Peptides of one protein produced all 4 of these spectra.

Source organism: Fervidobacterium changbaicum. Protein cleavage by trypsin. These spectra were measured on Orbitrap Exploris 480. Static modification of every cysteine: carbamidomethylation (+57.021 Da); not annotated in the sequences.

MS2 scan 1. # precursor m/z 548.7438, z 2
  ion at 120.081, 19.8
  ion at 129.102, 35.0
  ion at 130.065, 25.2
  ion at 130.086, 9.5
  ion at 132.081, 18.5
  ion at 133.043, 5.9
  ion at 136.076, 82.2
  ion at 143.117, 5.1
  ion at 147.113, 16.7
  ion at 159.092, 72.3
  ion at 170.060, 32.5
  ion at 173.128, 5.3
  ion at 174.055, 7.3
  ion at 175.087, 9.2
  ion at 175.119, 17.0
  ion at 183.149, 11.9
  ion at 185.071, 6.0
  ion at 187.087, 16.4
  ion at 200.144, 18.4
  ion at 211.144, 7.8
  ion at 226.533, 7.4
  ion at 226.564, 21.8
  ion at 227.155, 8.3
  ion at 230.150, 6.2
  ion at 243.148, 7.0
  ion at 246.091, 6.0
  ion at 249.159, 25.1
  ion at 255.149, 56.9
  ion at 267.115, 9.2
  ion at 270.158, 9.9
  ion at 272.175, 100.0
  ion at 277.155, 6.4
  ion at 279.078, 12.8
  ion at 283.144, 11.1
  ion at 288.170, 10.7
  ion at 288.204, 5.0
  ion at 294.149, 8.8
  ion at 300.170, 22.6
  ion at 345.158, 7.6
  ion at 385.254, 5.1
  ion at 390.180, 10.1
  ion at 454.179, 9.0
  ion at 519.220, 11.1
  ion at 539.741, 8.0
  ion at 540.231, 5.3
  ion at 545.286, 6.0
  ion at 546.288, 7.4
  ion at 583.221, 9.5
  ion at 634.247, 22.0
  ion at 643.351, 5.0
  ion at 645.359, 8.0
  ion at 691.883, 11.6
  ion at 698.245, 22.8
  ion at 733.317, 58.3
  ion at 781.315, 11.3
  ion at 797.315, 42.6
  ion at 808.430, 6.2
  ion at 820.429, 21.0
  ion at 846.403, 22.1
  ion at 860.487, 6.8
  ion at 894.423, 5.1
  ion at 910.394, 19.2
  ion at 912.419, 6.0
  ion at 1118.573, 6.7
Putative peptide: WLVDECM(ox)K
Probability: 0.99
Annotated peaks: y1-H2O (129.102), y1-NH3 (130.086), imm. C(cam) (133.043), y1 (147.113), imm. W (159.092), y2-CH4SO (230.150), a2 (272.175), y2 (294.149), b2 (300.170), y3-CH4SO (390.180), y3 (454.179), y4-CH4SO (519.220), p-H2O++ (539.741), p-NH3++ (540.231), y4 (583.221), y5-CH4SO (634.247), y5 (698.245), y6-CH4SO (733.317), y6 (797.315), y7-CH4SO (846.403), y7 (910.394)

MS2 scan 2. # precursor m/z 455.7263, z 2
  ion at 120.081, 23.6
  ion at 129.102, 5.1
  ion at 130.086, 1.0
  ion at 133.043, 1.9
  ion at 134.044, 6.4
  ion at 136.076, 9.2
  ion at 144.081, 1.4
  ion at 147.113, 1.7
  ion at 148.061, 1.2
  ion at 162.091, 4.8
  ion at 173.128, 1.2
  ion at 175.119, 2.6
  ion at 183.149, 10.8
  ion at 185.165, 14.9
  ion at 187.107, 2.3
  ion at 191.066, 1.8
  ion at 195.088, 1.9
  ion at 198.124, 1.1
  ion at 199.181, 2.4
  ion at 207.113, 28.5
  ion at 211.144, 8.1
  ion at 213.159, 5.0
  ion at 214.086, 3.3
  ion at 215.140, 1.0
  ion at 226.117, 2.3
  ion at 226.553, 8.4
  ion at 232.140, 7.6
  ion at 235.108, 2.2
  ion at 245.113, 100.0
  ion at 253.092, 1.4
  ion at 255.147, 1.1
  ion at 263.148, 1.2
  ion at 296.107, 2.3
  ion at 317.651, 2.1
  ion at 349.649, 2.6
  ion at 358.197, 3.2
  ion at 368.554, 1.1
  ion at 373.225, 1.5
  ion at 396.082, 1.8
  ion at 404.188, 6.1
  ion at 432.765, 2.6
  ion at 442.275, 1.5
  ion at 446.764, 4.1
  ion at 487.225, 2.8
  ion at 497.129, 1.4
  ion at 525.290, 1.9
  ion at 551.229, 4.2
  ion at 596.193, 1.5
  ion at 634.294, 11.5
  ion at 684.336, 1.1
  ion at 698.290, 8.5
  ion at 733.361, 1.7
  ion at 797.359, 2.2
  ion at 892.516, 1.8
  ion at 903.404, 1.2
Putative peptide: LVFM(ox)GDGR
Probability: 0.99
Annotated peaks: imm. F (120.081), y1 (175.119), a2 (185.165), b2 (213.159), y2 (232.140), y6-CH4SO++ (317.651), y6++ (349.649), y4 (404.188), y5-CH4SO (487.225), y5 (551.229), y6-CH4SO (634.294), y6 (698.290), y7-CH4SO (733.361), y7 (797.359)

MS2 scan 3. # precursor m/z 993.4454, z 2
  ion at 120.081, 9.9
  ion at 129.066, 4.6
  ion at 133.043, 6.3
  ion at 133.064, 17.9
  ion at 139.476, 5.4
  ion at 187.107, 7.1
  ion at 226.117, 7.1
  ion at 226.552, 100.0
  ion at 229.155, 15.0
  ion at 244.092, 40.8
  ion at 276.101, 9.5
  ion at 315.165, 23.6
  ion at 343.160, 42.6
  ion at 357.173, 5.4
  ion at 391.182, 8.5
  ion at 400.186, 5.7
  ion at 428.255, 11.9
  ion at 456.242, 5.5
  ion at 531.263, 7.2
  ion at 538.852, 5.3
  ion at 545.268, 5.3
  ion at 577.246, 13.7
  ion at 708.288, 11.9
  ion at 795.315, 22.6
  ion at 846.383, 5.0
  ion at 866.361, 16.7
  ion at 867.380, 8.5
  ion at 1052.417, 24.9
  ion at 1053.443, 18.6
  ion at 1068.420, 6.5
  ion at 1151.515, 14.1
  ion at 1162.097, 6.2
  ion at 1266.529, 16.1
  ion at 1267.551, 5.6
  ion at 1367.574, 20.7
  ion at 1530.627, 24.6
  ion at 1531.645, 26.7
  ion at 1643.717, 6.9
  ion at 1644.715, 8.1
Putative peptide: GADVIYTDVWASMGEEDK
Probability: 0.99
Annotated peaks: b2 (129.066), b3 (244.092), int. SMG (276.101), a4 (315.165), b4 (343.160), y3 (391.182), b5 (456.242), y5 (577.246), y6 (708.288), y7 (795.315), y8 (866.361), y9 (1052.417), y10 (1151.515), y11 (1266.529), y12 (1367.574), y13 (1530.627), y14 (1643.717), y14 13C (1644.715)

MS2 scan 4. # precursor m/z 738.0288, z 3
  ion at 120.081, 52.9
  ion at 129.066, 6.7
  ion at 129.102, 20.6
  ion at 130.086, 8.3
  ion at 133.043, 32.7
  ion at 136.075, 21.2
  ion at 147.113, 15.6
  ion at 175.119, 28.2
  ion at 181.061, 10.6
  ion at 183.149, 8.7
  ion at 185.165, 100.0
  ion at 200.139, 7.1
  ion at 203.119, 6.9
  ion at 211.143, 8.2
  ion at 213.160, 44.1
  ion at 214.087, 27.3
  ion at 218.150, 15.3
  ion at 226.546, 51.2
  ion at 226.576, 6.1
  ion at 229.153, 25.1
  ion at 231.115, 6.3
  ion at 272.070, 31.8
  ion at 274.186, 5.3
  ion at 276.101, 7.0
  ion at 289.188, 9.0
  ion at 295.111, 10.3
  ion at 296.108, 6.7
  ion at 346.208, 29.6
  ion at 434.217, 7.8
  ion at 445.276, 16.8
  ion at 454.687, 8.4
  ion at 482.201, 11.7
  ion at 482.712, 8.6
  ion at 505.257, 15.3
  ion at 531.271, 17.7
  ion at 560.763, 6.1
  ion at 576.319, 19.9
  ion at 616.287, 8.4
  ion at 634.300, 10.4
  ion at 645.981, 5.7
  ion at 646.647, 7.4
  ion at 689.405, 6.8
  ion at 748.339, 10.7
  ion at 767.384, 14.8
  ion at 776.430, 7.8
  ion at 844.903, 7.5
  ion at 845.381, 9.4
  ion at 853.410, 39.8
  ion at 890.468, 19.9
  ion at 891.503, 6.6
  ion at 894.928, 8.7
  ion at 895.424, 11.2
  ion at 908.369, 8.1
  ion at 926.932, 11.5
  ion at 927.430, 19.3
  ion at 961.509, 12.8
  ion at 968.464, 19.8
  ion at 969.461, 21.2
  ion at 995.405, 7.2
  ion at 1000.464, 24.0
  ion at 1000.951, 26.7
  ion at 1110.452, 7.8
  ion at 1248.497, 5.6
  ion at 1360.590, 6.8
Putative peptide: LVFM(ox)GDGRNNMANSLMVGAAK
Probability: 0.99
Annotated peaks: imm. F (120.081), int. GA (129.066), y1-H2O (129.102), y1-NH3 (130.086), y1 (147.113), a2 (185.165), y2-H2O (200.139), int. MV-CO (203.119), b2 (213.160), y2 (218.150), int. MV (231.115), y3 (289.188), int. FM(ox) (295.111), y4 (346.208), y5 (445.276), b10++ (560.763), y6 (576.319), y7 (689.405), y15++ (767.384), y8 (776.430), y17-NH3++ (844.903), y17++ (853.410), y9 (890.468), y18-CH4SO++ (894.928), y18-CH4SO++ 13C (895.424), y18++ (926.932), y18++ 13C (927.430), y10 (961.509), y19-CH4SO++ (968.464), y19++ (1000.464)

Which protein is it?
Ornithine carbamoyltransferase (argF, A0ABX5QQI8).

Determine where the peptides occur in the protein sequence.
LVFMGDGR (158-165), LVFMGDGRNNMANSLMVGAAK (158-178), WLVDECMK (196-203), GADVIYTDVWASMGEEDK (224-241).

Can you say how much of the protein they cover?
Coverage by residue: 47 of 313 (15%).